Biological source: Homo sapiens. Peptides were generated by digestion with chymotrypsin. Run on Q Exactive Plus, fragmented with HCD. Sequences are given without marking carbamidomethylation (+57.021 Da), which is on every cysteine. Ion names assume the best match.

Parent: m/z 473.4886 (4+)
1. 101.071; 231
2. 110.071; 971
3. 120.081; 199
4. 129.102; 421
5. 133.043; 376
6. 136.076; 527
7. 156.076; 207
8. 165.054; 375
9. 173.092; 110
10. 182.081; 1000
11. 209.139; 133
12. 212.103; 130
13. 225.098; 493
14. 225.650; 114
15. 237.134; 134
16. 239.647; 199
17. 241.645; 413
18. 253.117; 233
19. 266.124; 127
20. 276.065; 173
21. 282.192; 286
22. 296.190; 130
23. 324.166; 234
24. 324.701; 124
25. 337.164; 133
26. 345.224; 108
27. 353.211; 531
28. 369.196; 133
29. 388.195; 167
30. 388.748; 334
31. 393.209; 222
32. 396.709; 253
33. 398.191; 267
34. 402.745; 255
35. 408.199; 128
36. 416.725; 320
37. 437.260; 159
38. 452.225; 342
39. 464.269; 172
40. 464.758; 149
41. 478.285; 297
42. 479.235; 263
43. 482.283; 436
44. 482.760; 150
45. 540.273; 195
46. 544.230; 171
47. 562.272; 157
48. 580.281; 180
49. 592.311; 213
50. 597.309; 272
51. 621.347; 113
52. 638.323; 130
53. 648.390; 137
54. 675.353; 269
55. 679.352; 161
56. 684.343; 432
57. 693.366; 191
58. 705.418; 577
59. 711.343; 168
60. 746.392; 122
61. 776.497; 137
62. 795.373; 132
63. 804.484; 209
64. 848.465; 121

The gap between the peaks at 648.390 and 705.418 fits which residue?
The gap comes to 57.028. The residue that fits is glycine (G), residue mass 57.021.

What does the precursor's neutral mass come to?
1889.925 Da, from (m/z − 1.00728) × 4.

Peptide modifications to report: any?
No, nothing to report.

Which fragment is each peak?
156.08 = y1 +H, 369.20 = y3 +RG, 482.28 = y4 +I, 241.65 = y4^2, 597.31 = y5 +D, 684.34 = y6 +S, 544.23 = y9^2 +CDQ, 478.29 = b4, 239.65 = b4^2, 296.19 = b5^2 +L, 648.39 = b6 +G, 324.70 = b6^2, 705.42 = b7 +G, 353.21 = b7^2, 804.48 = b8 +V, 402.75 = b8^2, 482.76 = b9^2 +C, 540.27 = b10^2 +D, 464.27 = y4-H2O, 580.28 = y5-NH3, 795.37 = y7-NH3, 398.19 = y7-NH3^2, 101.07 = imm(Q), 110.07 = imm(H), 133.04 = imm(C(cam))

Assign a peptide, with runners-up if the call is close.
HRIALGGVCDQSDIRGH (very strong)

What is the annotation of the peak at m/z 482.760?
m/z 482.760 represents b9^2, namely the first 9 residues (HRIALGGVC), charge 2+.

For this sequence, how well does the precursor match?
Calculation gives m/z 473.4892, hence an error of -1.4 ppm.